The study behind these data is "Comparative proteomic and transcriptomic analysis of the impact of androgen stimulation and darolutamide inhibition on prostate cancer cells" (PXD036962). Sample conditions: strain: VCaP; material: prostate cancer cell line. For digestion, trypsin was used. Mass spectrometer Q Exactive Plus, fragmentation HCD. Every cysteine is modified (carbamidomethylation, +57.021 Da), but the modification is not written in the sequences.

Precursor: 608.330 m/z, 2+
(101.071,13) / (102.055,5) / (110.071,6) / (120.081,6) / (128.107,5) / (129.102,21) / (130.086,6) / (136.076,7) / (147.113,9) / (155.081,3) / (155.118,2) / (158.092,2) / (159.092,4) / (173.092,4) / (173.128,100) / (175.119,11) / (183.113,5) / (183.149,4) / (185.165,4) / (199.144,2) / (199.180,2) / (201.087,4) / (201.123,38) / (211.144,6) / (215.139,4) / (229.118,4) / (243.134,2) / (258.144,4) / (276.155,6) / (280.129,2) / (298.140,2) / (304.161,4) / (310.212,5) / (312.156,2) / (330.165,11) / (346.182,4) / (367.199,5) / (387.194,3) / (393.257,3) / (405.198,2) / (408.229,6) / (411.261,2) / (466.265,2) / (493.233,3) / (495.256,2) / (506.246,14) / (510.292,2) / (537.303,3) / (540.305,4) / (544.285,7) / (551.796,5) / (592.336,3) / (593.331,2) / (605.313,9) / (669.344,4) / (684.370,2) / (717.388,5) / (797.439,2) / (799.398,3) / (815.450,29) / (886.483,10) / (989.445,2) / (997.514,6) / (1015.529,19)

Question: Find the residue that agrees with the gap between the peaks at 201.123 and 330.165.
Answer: That is a gap of 129.042, so it matches glutamate (E) (residue mass 129.043).

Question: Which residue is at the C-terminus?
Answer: K, that is, lysine.

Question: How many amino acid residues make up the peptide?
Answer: Peptide length = 11 residues.

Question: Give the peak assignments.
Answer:
147.11 → y(1)+
276.16 → y(2)+
405.20 → y(3)+
506.25 → y(4)+
605.31 → y(5)+
815.45 → y(7)+
408.23 → y(7)++
886.48 → y(8)+
1015.53 → y(9)+
201.12 → b(2)+
330.17 → b(3)+
129.10 → y(1)-H2O+
130.09 → y(1)-NH3+
258.14 → y(2)-H2O+
797.44 → y(7)-H2O+
997.51 → y(9)-H2O+
183.11 → b(2)-H2O+
312.16 → b(3)-H2O+
593.33 → b(6)-H2O+
173.13 → a(2)+
173.09 → int. EA-CO
183.15 → int. PL-CO
201.09 → int. EA
211.14 → int. PL
229.12 → int. VE
280.13 → int. EAP-H2O
298.14 → int. EAP
310.21 → int. PLV
411.26 → int. PLVT
540.31 → int. PLVTE
669.34 → int. PLVTEE
102.06 → imm(E)

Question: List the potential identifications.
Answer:
#1 TVEAPLVTEEK: 0.99

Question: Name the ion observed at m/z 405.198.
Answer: Peak at m/z 405.198, assigned y(3)+: the last 3 residues (EEK), charge 1+.